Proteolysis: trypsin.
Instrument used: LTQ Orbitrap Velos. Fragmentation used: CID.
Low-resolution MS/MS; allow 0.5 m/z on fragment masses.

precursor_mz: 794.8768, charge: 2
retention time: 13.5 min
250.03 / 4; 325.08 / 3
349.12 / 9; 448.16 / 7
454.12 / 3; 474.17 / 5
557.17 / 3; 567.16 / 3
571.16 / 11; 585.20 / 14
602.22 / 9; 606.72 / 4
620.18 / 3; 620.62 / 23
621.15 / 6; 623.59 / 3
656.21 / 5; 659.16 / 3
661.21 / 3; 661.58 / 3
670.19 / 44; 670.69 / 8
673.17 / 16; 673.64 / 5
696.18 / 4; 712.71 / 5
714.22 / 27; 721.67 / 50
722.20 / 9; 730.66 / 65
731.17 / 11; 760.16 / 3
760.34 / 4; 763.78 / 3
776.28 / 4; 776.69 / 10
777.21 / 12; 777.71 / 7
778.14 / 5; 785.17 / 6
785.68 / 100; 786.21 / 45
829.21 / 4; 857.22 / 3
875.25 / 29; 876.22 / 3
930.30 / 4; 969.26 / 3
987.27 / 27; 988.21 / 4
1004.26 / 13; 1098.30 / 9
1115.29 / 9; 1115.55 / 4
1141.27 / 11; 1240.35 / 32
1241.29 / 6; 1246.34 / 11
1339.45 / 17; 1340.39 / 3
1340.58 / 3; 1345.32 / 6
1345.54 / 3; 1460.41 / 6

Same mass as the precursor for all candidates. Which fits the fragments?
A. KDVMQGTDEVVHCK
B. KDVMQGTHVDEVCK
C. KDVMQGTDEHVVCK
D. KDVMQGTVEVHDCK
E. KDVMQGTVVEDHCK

Option C. Tally of matched b and y ions: 22 for A, 21 for B, 28 for C, 19 for D and 18 for E.

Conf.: 99%
Fragment ions:
250.03	y2
349.12	y3
448.16	y4
714.22	y6
829.21	y7
930.30	y8
987.27	y9
1115.29	y10
1246.34	y11
623.59	y11 2+
1345.32	y12
673.17	y12 2+
1460.41	y13
730.66	y13 2+
474.17	b4
602.22	b5
659.16	b6
760.34	b7
875.25	b8
1004.26	b9
1141.27	b10
571.16	b10 2+
1240.35	b11
620.62	b11 2+
1339.45	b12
670.19	b12 2+
567.16	y5-H2O
696.18	y6-H2O
969.26	y9-H2O
1098.30	y10-NH3
325.08	b3-H2O
857.22	b8-H2O
585.20	y5 or b5-NH3
721.67	b13 2+ or y13-H2O 2+
785.68	precursor-H2O 2+
876.22	b8 iso1
988.21	y9 iso1
1241.29	b11 iso1
1340.39	b12 iso1